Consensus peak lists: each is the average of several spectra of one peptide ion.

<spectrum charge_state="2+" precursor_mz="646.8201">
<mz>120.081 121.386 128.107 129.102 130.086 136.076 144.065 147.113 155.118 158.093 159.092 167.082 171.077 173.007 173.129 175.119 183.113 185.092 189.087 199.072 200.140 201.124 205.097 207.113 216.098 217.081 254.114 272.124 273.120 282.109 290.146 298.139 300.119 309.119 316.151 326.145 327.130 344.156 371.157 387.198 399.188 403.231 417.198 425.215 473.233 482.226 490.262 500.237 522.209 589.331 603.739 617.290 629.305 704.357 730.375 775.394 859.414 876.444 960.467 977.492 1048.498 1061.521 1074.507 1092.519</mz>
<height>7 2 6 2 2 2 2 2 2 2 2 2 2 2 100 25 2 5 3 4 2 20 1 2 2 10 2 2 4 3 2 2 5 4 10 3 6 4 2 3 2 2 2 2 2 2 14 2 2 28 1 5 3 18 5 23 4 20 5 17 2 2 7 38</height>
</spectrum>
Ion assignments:
175.12	y1 +R
290.15	y2 +D
403.23	y3 +L
490.26	y4 +S
589.33	y5 +V
704.36	y6 +D
775.39	y7 +A
876.44	y8 +T
977.49	y9 +T
1092.52	y10 +D
201.12	b2 +SI
316.15	b3 +D
417.20	b4 +T
158.09	y1-NH3
273.12	y2-NH3
473.23	y4-NH3
859.41	y8-NH3
960.47	y9-NH3
1074.51	y10-H2O
183.11	b2-H2O
298.14	b3-H2O
399.19	b4-H2O
500.24	b5-H2O
173.13	a2
189.09	internal-DT-CO
199.07	internal-DT-H2O
217.08	internal-DT
Best candidate: SIDTTADVSLDR, 99%
Mods: none | Formula: C52H89N15O23 | Bonds covered: 10 of 11 | Residues whose order the peaks leave open: S1-I2

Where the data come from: Taxon: Escherichia coli. MS/MS fragmentation: HCD.